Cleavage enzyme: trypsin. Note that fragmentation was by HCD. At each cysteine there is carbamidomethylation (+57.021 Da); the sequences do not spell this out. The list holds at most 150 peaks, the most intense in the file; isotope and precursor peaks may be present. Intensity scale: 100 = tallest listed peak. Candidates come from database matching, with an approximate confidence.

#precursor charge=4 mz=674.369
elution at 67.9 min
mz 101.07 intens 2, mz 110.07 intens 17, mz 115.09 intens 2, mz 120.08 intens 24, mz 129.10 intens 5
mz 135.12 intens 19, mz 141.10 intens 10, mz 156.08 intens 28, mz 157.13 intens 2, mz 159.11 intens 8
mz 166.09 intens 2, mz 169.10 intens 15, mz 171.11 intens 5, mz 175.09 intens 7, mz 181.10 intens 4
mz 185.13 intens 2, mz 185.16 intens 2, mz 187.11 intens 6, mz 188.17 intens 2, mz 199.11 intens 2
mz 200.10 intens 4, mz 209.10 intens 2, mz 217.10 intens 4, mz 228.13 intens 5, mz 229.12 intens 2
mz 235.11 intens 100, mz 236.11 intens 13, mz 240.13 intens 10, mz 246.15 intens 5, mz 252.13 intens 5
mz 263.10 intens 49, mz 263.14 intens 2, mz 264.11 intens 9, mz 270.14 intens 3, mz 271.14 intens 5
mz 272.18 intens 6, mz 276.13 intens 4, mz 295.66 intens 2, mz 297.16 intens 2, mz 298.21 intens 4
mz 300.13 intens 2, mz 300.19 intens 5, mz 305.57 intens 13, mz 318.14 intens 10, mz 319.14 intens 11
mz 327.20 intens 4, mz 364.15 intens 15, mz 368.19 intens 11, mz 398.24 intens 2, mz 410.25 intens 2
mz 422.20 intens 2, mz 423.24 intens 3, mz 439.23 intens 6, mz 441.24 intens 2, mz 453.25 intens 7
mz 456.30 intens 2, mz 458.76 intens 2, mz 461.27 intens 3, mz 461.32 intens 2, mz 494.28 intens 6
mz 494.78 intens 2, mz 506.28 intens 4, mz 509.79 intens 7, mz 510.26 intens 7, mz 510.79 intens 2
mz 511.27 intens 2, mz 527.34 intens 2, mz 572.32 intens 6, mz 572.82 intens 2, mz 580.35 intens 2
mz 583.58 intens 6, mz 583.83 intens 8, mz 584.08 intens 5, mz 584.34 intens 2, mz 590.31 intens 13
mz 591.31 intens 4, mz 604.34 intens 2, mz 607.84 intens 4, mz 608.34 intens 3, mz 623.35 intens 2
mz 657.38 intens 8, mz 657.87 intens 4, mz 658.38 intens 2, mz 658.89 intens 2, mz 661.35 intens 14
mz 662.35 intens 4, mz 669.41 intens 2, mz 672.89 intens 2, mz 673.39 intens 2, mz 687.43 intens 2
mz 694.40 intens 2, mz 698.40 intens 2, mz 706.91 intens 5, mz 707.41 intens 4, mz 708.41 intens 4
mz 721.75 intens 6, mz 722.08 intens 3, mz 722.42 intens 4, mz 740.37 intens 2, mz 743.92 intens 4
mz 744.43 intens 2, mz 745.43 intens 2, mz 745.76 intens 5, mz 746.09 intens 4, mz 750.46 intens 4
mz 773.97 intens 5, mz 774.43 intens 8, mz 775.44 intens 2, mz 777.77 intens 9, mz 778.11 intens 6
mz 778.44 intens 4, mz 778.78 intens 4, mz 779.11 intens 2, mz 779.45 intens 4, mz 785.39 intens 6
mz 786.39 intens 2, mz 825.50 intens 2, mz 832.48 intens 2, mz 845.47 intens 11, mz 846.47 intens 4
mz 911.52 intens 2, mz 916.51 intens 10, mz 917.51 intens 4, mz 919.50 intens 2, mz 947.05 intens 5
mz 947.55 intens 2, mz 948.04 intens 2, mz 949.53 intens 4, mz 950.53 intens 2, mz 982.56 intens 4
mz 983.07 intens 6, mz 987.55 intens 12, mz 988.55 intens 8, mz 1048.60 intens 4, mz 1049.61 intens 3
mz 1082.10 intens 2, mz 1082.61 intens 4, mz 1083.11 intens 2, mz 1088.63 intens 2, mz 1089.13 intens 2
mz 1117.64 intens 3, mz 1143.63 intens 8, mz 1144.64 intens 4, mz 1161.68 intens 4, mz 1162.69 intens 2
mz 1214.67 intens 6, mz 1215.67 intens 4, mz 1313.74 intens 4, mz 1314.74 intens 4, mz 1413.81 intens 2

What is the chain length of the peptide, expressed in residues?
It contains 26 residues.

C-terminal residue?
H, that is, histidine.

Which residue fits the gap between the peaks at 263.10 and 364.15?
The peaks are 101.05 apart, matching threonine (T) with residue mass 101.05.

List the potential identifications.
DFTPAAQAAFQK[+6.0201]VVAGVAAALAHK[+6.0201]YH
Posterior probability: 0.99
Other possibilities: none found

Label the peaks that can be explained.
235.11 is a2, 263.10 is b2, 156.08 is y1, 120.08 is immonium F, 110.07 is immonium H, 169.10 is internal-PA, 364.15 is b3, 661.35 is y5, 590.31 is y4, 236.11 is a2 isotope, 987.55 is y9, 319.14 is y2, 845.47 is y7, 368.19 is internal-PAAQ, 141.10 is internal-PA-CO, 240.13 is internal-PAA, 916.51 is y8, 777.77 is y23+++, 264.11 is b2 isotope, 988.55 is y9 isotope, 774.43 is y6, 1143.63 is y11, 583.83 is y23++++ isotope, 453.25 is y3, 778.11 is y23+++ isotope, 272.18 is internal-HK[+6.0201], 583.58 is y23++++, 1214.67 is y12, 721.75 is y21+++, 494.28 is y9++, 439.23 is internal-PAAQA, 983.07 is y19++ isotope, 572.32 is y11++, 773.97 is y15++, 584.08 is y23++++ 2nd isotope, 228.13 is internal-VAG, 745.76 is y22+++ isotope, 706.91 is y14++, 252.13 is internal-TPA-H2O, 271.14 is internal-AAQ, 171.11 is internal-VA, 947.05 is y18++, 1314.74 is y13 isotope, 707.41 is y14++ isotope, 846.47 is y7 isotope, 722.42 is y21+++ 2nd isotope, 778.44 is y23+++ 2nd isotope, 982.56 is y19++, 662.35 is y5 isotope, 200.10 is internal-AQ, 506.28 is internal-AHK[+6.0201]Y, 1144.64 is y11 isotope, 1215.67 is y12 isotope, 778.78 is y23+++ 3rd isotope, 327.20 is internal-VVAG, 591.31 is y4 isotope, 746.09 is y22+++ 2nd isotope, 607.84 is y12++, 917.51 is y8 isotope, 1313.74 is y13, 181.10 is internal-TP-H2O, 276.13 is internal-FQ, 270.14 is internal-TPA, 608.34 is y12++ isotope, 423.24 is y7++, 722.08 is y21+++ isotope, 1117.64 is y22++, 745.43 is y22+++, 101.07 is immonium Q, 911.52 is y17++, 698.40 is y14-NH3++, 775.44 is y6 isotope, 461.32 is internal-QK[+6.0201]VV, 199.11 is internal-TP, 295.66 is y4++, 494.78 is y9++ isotope, 458.76 is y8++, 948.04 is y18++ 2nd isotope, 572.82 is y11++ isotope, 456.30 is internal-LAHK[+6.0201], 209.10 is internal-AH, 157.13 is internal-AL-CO, 584.34 is y23++++ 3rd isotope, 185.13 is internal-AL, 410.25 is internal-FQK[+6.0201], 947.55 is y18++ isotope, 1082.10 is y21++